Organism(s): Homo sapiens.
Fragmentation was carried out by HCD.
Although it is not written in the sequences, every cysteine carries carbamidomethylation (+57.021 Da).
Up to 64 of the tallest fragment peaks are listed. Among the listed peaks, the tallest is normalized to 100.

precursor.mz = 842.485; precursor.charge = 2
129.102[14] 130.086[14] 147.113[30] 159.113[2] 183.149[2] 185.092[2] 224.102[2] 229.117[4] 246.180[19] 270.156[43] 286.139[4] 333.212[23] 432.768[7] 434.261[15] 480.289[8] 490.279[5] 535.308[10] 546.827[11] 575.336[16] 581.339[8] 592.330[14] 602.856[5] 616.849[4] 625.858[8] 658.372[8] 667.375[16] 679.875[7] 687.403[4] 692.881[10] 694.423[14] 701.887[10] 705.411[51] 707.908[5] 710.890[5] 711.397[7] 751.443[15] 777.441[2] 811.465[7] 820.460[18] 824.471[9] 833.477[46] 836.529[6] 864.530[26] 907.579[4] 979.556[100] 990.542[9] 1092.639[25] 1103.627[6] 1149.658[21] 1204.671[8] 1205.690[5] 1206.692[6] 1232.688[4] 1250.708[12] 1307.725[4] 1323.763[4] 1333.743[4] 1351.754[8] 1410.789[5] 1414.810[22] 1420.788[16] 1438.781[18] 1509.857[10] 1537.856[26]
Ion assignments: [(129.10, "y1-H2O+"), (130.09, "y1-NH3+"), (147.11, "y1+"), (229.12, "int(ID)"), (246.18, "y2+"), (270.16, "b2+"), (286.14, "int(GID)"), (333.21, "y3+"), (432.77, "b8++"), (434.26, "y4+"), (480.29, "b4+"), (490.28, "b9++"), (535.31, "y5+"), (546.83, "b10++"), (575.34, "b11++"), (581.34, "b5+"), (592.33, "y6+"), (616.85, "b12-H2O++"), (625.86, "b12++"), (667.38, "b13-H2O++"), (687.40, "y7-H2O+"), (694.42, "b6+"), (705.41, "y7+"), (707.91, "y14++"), (710.89, "b14-H2O++"), (711.40, "b14-H2O++ 13C"), (751.44, "b7+"), (777.44, "y15-NH3++"), (833.48, "p-H2O++"), (836.53, "a8+"), (864.53, "b8+"), (979.56, "b9+"), (990.54, "y10+"), (1092.64, "b10+"), (1103.63, "y11+"), (1149.66, "b11+"), (1204.67, "y12+"), (1232.69, "b12-H2O+"), (1250.71, "b12+"), (1323.76, "a13+"), (1333.74, "b13-H2O+"), (1351.75, "b13+"), (1410.79, "a14+"), (1414.81, "y14+"), (1420.79, "b14-H2O+"), (1438.78, "b14+"), (1509.86, "a15+"), (1537.86, "b15+")]
Rank 1: [Acetyl]-ARPITLGIDLGTTSVK
Posterior probability: 0.99
Formula: C74H130N20O24
Calculated monoisotopic mass: 1682.9567 Da
Share of listed intensity explained: 88%
Cleavages seen: 13 of 15
Source protein: Sedoheptulokinase (SHPK, Q9UHJ6)
Organism: Homo sapiens
Precursor neutral mass: 1682.955 Da